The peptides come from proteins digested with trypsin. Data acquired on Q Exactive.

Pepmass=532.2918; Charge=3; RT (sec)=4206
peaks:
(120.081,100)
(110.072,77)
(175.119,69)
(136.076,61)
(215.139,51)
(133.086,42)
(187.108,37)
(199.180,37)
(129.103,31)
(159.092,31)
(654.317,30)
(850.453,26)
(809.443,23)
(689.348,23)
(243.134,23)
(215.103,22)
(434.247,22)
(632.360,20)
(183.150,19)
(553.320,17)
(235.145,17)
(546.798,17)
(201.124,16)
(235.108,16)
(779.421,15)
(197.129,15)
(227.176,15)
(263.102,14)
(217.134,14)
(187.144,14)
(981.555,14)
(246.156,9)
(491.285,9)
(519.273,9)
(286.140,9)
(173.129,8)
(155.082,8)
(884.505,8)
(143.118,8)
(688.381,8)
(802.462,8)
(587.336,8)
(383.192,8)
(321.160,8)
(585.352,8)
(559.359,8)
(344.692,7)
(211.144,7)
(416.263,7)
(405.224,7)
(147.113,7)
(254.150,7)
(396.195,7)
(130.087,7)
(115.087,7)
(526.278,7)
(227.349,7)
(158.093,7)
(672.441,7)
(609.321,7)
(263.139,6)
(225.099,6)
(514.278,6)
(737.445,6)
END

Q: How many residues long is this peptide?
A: It contains 14 residues.

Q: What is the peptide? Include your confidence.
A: EILEEPFAIHGLAR [99%]

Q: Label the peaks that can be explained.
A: 110.072 [immonium H] | 120.081 [immonium F] | 158.093 [y1-NH3] | 175.119 [y1] | 215.139 [a2] | 243.134 [b2] | 246.156 [y2] | 416.263 [y4] | 434.247 [y8-NH3²⁺] | 491.285 [y9²⁺] | 546.798 [y10-H2O²⁺] | 553.320 [y5] | 737.445 [y7] | 884.505 [y8] | 981.555 [y9]

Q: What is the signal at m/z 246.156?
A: Ion: y2. m/z: 246.156. Corresponds to the last 2 residues (AR), charge 1+.

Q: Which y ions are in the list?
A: y1, y2, y4, y5, y7, y8 and y9.